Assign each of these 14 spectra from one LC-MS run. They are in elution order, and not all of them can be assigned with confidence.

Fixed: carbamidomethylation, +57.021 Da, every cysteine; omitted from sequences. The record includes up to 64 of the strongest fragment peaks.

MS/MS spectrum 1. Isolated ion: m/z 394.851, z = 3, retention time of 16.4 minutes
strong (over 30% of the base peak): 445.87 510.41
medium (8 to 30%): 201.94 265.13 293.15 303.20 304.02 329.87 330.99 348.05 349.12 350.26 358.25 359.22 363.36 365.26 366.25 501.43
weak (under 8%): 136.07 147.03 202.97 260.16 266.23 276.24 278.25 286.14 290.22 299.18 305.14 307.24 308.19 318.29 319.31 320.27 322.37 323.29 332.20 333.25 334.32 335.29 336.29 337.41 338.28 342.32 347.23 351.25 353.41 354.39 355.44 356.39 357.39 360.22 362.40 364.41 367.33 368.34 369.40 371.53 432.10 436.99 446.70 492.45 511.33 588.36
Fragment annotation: 445.87 -> y7++; 510.41 -> y8++; 501.43 -> y8-H2O++; 265.13 -> a2; 293.15 -> b2; 303.20 -> y2
Sequence: YESQDKEQR, good
Explained intensity: 35%; Bond coverage: 3 of 8; Neutral mass: 1181.531 Da; Order not shown by the fragments: S3-E7, Q8-R9

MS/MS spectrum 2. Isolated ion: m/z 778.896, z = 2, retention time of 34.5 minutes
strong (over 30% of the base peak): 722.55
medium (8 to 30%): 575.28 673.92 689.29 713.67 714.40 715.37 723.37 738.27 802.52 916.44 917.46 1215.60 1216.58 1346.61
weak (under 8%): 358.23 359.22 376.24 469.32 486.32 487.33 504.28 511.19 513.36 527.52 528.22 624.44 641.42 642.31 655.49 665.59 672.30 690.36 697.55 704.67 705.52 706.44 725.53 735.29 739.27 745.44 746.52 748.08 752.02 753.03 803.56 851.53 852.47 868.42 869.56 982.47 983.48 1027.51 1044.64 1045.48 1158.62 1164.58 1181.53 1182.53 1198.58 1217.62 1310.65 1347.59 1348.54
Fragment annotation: 722.55 -> y13++; 689.29 -> y6; 1215.60 -> y11; 916.44 -> y8; 738.27 -> b7-NH3; 673.92 -> y12++; 1346.61 -> y12; 1216.58 -> y11 M+1; 802.52 -> y7; 575.28 -> y5; 917.46 -> y8 M+1; 1347.59 -> y12 M+1; 690.36 -> y6 M+1; 982.47 -> b9; 1044.64 -> y9; 504.28 -> y4; 1181.53 -> b11; 641.42 -> b6; 359.22 -> y3-NH3; 868.42 -> b8; 1027.51 -> y9-NH3; 1198.58 -> y11-NH3; 487.33 -> y4-NH3; 803.56 -> y7 M+1; 739.27 -> b7-NH3 M+1; 1182.53 -> b11 M+1; 1158.62 -> y10; 672.30 -> y6-NH3; 376.24 -> y3; 486.32 -> y4-H2O; 513.36 -> b5; 1164.58 -> b11-NH3; 358.23 -> y3-H2O; 1045.48 -> y9 M+1; 983.48 -> b9 M+1
Sequence: IPMGNQNLNAQQTK, firm
Explained intensity: 67%; Bond coverage: 11 of 13; Neutral mass: 1555.777 Da; Order not shown by the fragments: Q12-K14

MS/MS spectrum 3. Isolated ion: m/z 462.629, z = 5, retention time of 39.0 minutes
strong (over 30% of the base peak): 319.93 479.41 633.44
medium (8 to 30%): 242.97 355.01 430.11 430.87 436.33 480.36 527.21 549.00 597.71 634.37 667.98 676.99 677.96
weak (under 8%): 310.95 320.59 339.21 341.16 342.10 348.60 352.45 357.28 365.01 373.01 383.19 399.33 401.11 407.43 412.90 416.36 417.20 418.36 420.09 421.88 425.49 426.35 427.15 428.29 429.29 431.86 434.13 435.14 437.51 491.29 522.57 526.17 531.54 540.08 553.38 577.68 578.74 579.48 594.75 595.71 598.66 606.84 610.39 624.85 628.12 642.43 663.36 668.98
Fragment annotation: 479.41 -> y9++; 633.44 -> b12++; 676.99 -> b13++; 430.87 -> y8++; 667.98 -> b13-H2O++; 597.71 -> b11++
Sequence: VSSEHHIAFADASPFGNGRPGR, good
Explained intensity: 42%; Bond coverage: 4 of 21; Neutral mass: 2308.109 Da; Order not shown by the fragments: V1-D11, F15-R22

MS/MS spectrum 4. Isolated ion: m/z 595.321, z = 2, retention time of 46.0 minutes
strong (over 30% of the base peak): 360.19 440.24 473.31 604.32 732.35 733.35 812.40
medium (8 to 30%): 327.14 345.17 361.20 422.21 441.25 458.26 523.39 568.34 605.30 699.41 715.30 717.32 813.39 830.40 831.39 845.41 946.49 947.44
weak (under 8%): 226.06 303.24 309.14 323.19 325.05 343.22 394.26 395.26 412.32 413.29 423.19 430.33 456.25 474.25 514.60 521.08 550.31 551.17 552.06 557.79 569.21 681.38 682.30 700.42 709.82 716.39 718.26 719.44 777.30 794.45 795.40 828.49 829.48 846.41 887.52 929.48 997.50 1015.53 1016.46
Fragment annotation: 732.35 -> y6; 360.19 -> y3; 604.32 -> y5; 473.31 -> y4; 733.35 -> y6 M+1; 440.24 -> b5-H2O; 812.40 -> b8-H2O; 830.40 -> b8; 845.41 -> y7; 946.49 -> y8; 568.34 -> b6-H2O; 458.26 -> b5; 523.39 -> y9++; 717.32 -> b7; 605.30 -> y5 M+1; 715.30 -> y6-NH3; 345.17 -> b4; 699.41 -> b7-H2O; 361.20 -> y3 M+1; 947.44 -> y8 M+1; 831.39 -> b8 M+1; 327.14 -> b4-H2O; 441.25 -> b5-H2O M+1; 846.41 -> y7 M+1; 303.24 -> y2; 474.25 -> y4 M+1; 343.22 -> y3-NH3; 1015.53 -> b10; 226.06 -> b3-H2O; 718.26 -> b7 M+1; 887.52 -> b9; 716.39 -> y6-NH3 M+1; 828.49 -> y7-NH3; 997.50 -> b10-H2O; 1016.46 -> b10 M+1; 456.25 -> y4-NH3; 929.48 -> y8-NH3
Sequence: GSVTIQMLGQR, firm
Explained intensity: 83%; Bond coverage: 9 of 10; Neutral mass: 1188.627 Da; Order not shown by the fragments: G1-S2

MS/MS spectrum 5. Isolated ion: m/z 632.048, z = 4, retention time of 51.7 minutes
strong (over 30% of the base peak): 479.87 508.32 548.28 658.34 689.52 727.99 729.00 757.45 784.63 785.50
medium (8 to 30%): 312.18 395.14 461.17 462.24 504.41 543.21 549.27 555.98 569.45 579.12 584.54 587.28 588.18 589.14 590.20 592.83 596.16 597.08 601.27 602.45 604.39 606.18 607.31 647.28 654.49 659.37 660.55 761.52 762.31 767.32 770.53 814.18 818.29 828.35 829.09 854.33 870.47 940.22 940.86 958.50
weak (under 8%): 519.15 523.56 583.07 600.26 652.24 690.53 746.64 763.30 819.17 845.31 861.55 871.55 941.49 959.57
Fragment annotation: 784.63 -> b14++ or b22+++; 727.99 -> b13++; 479.87 -> y9++; 548.28 -> y5; 461.17 -> y4; 940.22 -> b17++; 654.49 -> b12++; 762.31 -> y7; 818.29 -> b7; 958.50 -> y9; 761.52 -> y14++ or b6; 549.27 -> y5 M+1; 854.33 -> y16++; 647.28 -> y6; 959.57 -> y9 M+1; 763.30 -> y7 M+1; 941.49 -> y9-NH3
Sequence: IMHLEHGADSTDFLPVDVSGNDR, firm
Explained intensity: 38%; Bond coverage: 8 of 22; Neutral mass: 2524.163 Da; Order not shown by the fragments: I1-G7, A8-D12, P15-V16, G20-R23

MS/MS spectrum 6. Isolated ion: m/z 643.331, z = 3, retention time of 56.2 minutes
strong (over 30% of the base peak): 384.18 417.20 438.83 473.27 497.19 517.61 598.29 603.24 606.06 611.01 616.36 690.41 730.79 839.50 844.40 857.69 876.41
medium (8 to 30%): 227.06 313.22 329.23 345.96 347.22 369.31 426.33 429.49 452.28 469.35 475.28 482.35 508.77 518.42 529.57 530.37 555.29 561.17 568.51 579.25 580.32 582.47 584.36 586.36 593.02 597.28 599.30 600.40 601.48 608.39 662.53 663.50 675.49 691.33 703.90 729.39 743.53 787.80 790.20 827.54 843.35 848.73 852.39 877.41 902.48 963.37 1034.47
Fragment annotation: 876.41 -> y7; 690.41 -> y6; 611.01 -> b11-H2O++; 857.69 -> y15++; 438.83 -> b8-H2O++ or y7++; 603.24 -> y5; 579.25 -> b5; 691.33 -> y6 M+1; 1034.47 -> y9; 877.41 -> y7 M+1; 663.50 -> b12++; 475.28 -> y4; 347.22 -> y3; 568.51 -> y10++; 482.35 -> b9-H2O++; 675.49 -> y12++
Sequence: TLSNYLTTSAWSQQSLK, firm
Explained intensity: 32%; Bond coverage: 9 of 16; Neutral mass: 1926.971 Da; Order not shown by the fragments: T1-L2, S3-Y5, L6-T7, S9-A10, S15-K17

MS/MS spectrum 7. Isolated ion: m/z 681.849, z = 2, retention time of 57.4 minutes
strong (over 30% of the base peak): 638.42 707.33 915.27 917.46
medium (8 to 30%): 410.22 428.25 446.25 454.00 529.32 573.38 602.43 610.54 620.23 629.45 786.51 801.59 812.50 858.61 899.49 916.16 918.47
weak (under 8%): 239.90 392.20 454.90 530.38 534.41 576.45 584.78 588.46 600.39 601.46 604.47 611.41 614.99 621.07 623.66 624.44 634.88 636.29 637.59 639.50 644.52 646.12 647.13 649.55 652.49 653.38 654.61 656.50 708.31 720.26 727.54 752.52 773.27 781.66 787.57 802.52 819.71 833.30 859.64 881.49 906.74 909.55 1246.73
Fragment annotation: 917.46 -> y9; 707.33 -> y7; 638.42 -> b7-H2O; 428.25 -> b5-H2O; 446.25 -> b5; 454.00 -> y4; 918.47 -> y9 M+1; 899.49 -> y9-H2O; 708.31 -> y7 M+1; 881.49 -> a10; 639.50 -> b7-H2O M+1; 909.55 -> b10; 454.90 -> y4 M+1; 656.50 -> b7
Sequence: ASTSVPLPGVNYAS, good
Explained intensity: 46%; Bond coverage: 3 of 13; Neutral mass: 1361.683 Da; Order not shown by the fragments: A1-V5, P6-L7, P8-V10, N11-S14

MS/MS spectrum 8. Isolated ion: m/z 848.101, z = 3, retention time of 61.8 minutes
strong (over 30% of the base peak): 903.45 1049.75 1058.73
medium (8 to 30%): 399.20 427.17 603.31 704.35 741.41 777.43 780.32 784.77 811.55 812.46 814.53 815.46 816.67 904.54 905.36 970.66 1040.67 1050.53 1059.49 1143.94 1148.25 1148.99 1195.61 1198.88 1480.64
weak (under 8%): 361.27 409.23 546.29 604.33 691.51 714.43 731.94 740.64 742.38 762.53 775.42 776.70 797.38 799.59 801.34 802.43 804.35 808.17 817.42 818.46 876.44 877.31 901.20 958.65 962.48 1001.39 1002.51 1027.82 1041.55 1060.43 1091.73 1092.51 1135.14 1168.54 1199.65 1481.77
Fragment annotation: 1058.73 -> y21++; 1049.75 -> y21-H2O++; 903.45 -> y9; 427.17 -> b6; 970.66 -> b21++; 811.55 -> b18-H2O++; 1198.88 -> b26++ or y25-H2O++; 399.20 -> a6; 704.35 -> y7; 603.31 -> y6; 1148.25 -> b25++; 815.46 -> y8-NH3; 904.54 -> y9 M+1; 814.53 -> y8-H2O; 1143.94 -> y23++; 409.23 -> b6-H2O; 1091.73 -> b24++; 604.33 -> y6 M+1; 901.20 -> y18++; 546.29 -> y5; 361.27 -> y3
Sequence: AGGAGIPAFYTATGFGTVAQTGGQITK, good
Explained intensity: 55%; Bond coverage: 9 of 26; Neutral mass: 2541.281 Da; Order not shown by the fragments: A1-A4, G5-I6, P7-F9, Y10-V18, A19-Q20, G23-Q24, T26-K27

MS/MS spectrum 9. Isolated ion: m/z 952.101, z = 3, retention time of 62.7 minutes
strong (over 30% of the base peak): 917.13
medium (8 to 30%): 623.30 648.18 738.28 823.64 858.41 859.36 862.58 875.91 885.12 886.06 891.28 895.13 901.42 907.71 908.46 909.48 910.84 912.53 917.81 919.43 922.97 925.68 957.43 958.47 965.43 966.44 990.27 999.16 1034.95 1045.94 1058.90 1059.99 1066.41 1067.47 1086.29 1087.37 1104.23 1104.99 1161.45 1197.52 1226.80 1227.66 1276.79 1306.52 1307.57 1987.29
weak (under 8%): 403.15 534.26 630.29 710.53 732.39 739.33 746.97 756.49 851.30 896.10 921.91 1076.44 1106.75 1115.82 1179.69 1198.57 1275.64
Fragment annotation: 965.43 -> y9; 738.28 -> y6; 623.30 -> y5; 1104.23 -> y21++; 1226.80 -> b24++; 895.13 -> b17++; 966.44 -> y9 M+1; 1066.41 -> y10; 885.12 -> y17++; 908.46 -> y8; 858.41 -> b8; 648.18 -> b6; 1067.47 -> y10 M+1; 999.16 -> y19++; 1197.52 -> y11; 1161.45 -> y22++; 957.43 -> b9; 1058.90 -> b21++; 891.28 -> y8-NH3; 859.36 -> b8 M+1; 875.91 -> y17-H2O++; 851.30 -> y7; 739.33 -> y6 M+1; 630.29 -> b6-H2O; 534.26 -> b5; 403.15 -> y3; 1198.57 -> y11 M+1
Sequence: TDM[Oxidation]GLNPLVEGAEGEQMTGGLDGYVER, firm
Explained intensity: 43%; Bond coverage: 13 of 26; Neutral mass: 2853.281 Da; Order not shown by the fragments: T1-L5, P7-L8, G11-Q16, G23-Y24, V25-R27

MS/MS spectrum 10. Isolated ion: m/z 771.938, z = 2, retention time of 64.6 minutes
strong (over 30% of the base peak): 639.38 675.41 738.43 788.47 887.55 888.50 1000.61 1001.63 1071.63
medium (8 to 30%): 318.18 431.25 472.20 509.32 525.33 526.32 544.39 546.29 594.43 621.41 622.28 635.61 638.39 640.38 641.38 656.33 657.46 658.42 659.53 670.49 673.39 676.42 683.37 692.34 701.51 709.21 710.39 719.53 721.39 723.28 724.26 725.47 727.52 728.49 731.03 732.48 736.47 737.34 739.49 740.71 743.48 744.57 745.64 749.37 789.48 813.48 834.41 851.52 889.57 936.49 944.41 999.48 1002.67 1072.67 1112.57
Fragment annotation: 887.55 -> y8; 1000.61 -> y9; 788.47 -> y7; 675.41 -> y6; 1001.63 -> y9 M+1; 1071.63 -> y10; 888.50 -> y8 M+1; 544.39 -> y5; 789.48 -> y7 M+1; 431.25 -> y4; 676.42 -> y6 M+1; 656.33 -> b7; 638.39 -> b7-H2O; 1072.67 -> y10 M+1; 318.18 -> y3; 737.34 -> b8-H2O; 526.32 -> y5-H2O or b6-NH3; 736.47 -> y14++; 999.48 -> b10; 525.33 -> b6-H2O; 1112.57 -> b11; 472.20 -> b5
Sequence: ANANTAIVIMLIGNK, firm
Explained intensity: 50%; Bond coverage: 9 of 14; Neutral mass: 1541.861 Da; Order not shown by the fragments: N2-T5, G13-K15

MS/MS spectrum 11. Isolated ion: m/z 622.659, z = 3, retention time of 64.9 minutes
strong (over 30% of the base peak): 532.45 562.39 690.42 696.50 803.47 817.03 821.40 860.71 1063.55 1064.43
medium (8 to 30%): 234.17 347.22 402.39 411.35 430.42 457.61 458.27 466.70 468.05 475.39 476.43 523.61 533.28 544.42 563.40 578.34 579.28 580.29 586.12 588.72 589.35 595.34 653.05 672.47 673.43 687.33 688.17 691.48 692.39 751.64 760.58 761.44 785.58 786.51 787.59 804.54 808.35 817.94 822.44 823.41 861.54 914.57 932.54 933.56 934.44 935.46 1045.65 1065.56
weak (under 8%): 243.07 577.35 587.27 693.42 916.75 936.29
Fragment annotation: 821.40 -> y7; 690.42 -> b5; 532.45 -> y9++; 860.71 -> b14++; 803.47 -> b6; 1063.55 -> y9; 691.48 -> b5 M+1; 822.44 -> y7 M+1; 523.61 -> b8++ or y9-H2O++; 588.72 -> y10++; 411.35 -> y7++; 804.54 -> b6 M+1; 402.39 -> b6++ or y7-H2O++; 916.75 -> b7
Sequence: SEWMRLIELCSKSVK, fair
Neutral mass: 1864.955 Da

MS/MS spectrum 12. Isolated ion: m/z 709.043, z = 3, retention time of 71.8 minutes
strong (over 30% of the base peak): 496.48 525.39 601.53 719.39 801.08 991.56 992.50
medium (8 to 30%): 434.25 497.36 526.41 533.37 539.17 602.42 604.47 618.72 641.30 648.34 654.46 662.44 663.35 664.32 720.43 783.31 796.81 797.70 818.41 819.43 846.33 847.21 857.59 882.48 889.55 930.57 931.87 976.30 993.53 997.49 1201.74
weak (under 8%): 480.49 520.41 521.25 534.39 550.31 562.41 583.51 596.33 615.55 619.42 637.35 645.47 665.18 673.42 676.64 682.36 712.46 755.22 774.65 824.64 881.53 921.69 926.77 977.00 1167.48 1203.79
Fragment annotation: 801.08 -> y15++; 719.39 -> y6; 525.39 -> b5; 818.41 -> y7; 434.25 -> y3; 533.37 -> y4; 654.46 -> b13++; 604.47 -> y5 or b6-H2O; 976.30 -> b19++; 720.43 -> y6 M+1; 857.59 -> y16++; 526.41 -> b5 M+1; 889.55 -> y8; 819.43 -> y7 M+1; 645.47 -> b13-H2O++; 534.39 -> y4 M+1; 583.51 -> b11++; 921.69 -> y17++
Sequence: ALVQLPPSMIDAAVDAVCVR, firm
Explained intensity: 38%; Bond coverage: 10 of 19; Neutral mass: 2124.107 Da; Order not shown by the fragments: A1-V3, P6-D11, D15-A16, C18-V19

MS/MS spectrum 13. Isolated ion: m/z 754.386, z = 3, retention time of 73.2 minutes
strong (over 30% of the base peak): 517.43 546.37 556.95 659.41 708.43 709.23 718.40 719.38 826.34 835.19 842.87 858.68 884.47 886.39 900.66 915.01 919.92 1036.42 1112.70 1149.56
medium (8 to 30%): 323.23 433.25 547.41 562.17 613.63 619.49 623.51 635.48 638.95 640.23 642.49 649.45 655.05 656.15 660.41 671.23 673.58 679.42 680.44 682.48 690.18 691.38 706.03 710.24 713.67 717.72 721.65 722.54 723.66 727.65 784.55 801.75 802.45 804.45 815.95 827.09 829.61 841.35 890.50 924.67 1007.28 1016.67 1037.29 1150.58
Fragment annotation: 858.68 -> b17++; 842.87 -> y16++; 556.95 -> y11++; 1112.70 -> y11; 1149.56 -> b11; 546.37 -> y5; 659.41 -> y6; 900.66 -> y17++; 886.39 -> y9; 915.01 -> b18++; 1036.42 -> b10; 433.25 -> y4; 829.61 -> y8; 613.63 -> y12++; 679.42 -> b13-H2O++; 1037.29 -> b10 M+1; 1150.58 -> b11 M+1; 547.41 -> y5 M+1
Sequence: AAATFDPTNFLPEGAVLLNDGK, good
Explained intensity: 37%; Bond coverage: 9 of 21; Neutral mass: 2260.136 Da; Order not shown by the fragments: A1-F5, P7-F10, P12-E13, A15-V16, N19-K22

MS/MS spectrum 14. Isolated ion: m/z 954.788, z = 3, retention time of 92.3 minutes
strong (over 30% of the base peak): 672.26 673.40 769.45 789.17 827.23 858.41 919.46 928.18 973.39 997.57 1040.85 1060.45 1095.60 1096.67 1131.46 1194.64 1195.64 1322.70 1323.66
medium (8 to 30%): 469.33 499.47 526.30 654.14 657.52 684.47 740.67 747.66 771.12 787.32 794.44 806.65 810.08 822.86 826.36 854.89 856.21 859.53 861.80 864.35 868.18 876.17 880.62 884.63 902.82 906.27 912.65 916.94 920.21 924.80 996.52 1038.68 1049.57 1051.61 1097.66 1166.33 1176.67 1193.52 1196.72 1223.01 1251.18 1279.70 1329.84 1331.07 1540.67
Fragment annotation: 1095.60 -> b10; 672.26 -> y5; 973.39 -> y8; 1060.45 -> y9; 1096.67 -> b10 M+1; 769.45 -> b7; 858.41 -> y7; 673.40 -> y5 M+1; 1194.64 -> b11; 1131.46 -> y10; 1322.70 -> b12; 1323.66 -> b12 M+1; 771.12 -> y13++; 787.32 -> y6; 859.53 -> y7 M+1; 1540.67 -> y13; 996.52 -> b9; 1038.68 -> b19++ or y18-H2O++; 902.82 -> y23+++; 1176.67 -> b11-H2O; 884.63 -> y15++
Sequence: GVDIDRINLVVQFDM[Oxidation]ASDADSCLHR, good
Explained intensity: 44%; Bond coverage: 12 of 24; Neutral mass: 2861.342 Da; Order not shown by the fragments: G1-V2, D3-I7, N8-L9, F13-M15, S21-R25

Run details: Origin (species): Trypanosoma cruzi Dm28c. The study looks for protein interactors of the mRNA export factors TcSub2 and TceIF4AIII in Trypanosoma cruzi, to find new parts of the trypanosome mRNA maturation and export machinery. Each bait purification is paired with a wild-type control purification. Conditions of this sample: strain: Dm28c; treatment: pull-down bait TcSub2. The peptides come from proteins digested with trypsin. Measurements were performed with LTQ Orbitrap XL ETD as the instrument. Expect fragment mass errors of up to 0.5 m/z.